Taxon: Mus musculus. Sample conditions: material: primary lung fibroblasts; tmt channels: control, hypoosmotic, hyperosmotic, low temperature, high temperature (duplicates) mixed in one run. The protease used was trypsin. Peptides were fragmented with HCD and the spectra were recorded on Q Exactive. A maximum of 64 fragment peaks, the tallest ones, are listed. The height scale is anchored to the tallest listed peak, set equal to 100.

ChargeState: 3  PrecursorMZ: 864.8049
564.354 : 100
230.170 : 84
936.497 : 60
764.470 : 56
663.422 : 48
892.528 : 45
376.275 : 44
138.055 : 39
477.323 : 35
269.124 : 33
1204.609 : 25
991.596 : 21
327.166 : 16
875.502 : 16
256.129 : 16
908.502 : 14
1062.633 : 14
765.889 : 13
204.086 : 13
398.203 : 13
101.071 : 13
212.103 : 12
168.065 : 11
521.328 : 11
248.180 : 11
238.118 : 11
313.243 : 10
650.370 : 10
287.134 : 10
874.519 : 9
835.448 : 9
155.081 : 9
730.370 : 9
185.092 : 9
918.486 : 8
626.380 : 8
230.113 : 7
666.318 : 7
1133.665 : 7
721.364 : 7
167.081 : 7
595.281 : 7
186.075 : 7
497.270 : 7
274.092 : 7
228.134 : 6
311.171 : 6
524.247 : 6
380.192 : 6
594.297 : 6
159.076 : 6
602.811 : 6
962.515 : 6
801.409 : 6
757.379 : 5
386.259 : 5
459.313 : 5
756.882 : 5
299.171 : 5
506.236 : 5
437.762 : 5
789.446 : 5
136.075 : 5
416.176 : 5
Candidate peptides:
1. TGQEYK[TMT6plex]PGNPSAAAVQTVSTK[TMT6plex] - 99%
Mods: a TMT 6/10/11-plex tag on K6 and a TMT 6/10/11-plex tag on K21
Calculated mass: 2591.3961 Da
Mass error: -1.2 ppm
Explained intensity: 85%
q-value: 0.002
Protein match: Bifunctional glutamate/proline--tRNA ligase (Eprs1, Q8CGC7)
Measured neutral mass: 2591.393 Da
Order not fixed by the main ion series: T1-G2, Y5-K6, P7-N9, P10-A12
Peak annotations:
- imm(Q), 101.071
- imm(Y), 136.075
- internal-PG, 155.081
- b(2), 159.076
- internal-PS-H2O, 167.081
- internal-PS, 185.092
- internal-NP, 212.103
- internal-VQ, 228.134
- internal-QT, 230.113
- tag ion, 230.170
- internal-PSA-H2O, 238.118
- internal-PSA, 256.129
- b(3)-H2O, 269.124
- b(3), 287.134
- internal-AVQ, 299.171
- internal-PSAA, 327.166
- y(1), 376.275
- internal-PSAAA, 398.203
- b(4), 416.176
- y(6)-H2O^2+, 437.762
- y(2)-H2O, 459.313
- y(2), 477.323
- internal-PSAAAV, 497.270
- internal-YK[TMT6plex], 521.328
- internal-PGNPSA, 524.247
- y(3), 564.354
- b(9)-NH3^2+, 594.297
- b(9)^2+, 602.811
- internal-K[TMT6plex]PGN, 626.380
- internal-EYK[TMT6plex], 650.370
- y(4), 663.422
- b(12)-H2O^2+, 721.364
- b(12)^2+, 730.370
- b(13)-H2O^2+, 756.882
- b(13)-NH3^2+, 757.379
- y(5), 764.470
- b(13)^2+, 765.889
- b(14)^2+, 801.409
- y(6)-H2O, 874.519
- y(6)-NH3, 875.502
- y(6), 892.528
- a(6), 908.502
- b(6)-H2O, 918.486
- b(6), 936.497
- y(7), 991.596
- y(8), 1062.633
- y(9), 1133.665
- b(9), 1204.609